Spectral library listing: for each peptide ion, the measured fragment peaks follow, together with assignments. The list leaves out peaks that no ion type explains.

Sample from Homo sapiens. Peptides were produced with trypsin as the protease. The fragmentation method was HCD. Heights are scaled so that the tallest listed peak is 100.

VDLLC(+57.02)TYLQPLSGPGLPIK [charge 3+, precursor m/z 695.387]
<pre>
mz 147.113 intensity 5 y1
mz 183.149 intensity 30 int. PL-CO
mz 211.144 intensity 17 int. PL
mz 215.103 intensity 10 b2
mz 242.150 intensity 11 int. LQ
mz 265.119 intensity 4 int. TY
mz 298.176 intensity 8 int. PLS
mz 328.187 intensity 21 b3
mz 357.250 intensity 39 y3
mz 407.139 intensity 4 int. C(+57.02)TY-H2O
mz 425.149 intensity 11 int. C(+57.02)TY
mz 441.274 intensity 5 b4
mz 489.803 intensity 35 y10^2
mz 538.236 intensity 7 int. LC(+57.02)TY
mz 544.826 intensity 9 y11-H2O^2
mz 624.410 intensity 21 y6
mz 681.431 intensity 26 y7
mz 684.340 intensity 9 b6-H2O
mz 702.349 intensity 5 b6
mz 768.462 intensity 80 y8
mz 847.402 intensity 12 b7-H2O
mz 865.424 intensity 19 b7
mz 881.547 intensity 19 y9
mz 978.604 intensity 100 y10
mz 1106.545 intensity 4 b9
</pre>
Certainty: 99%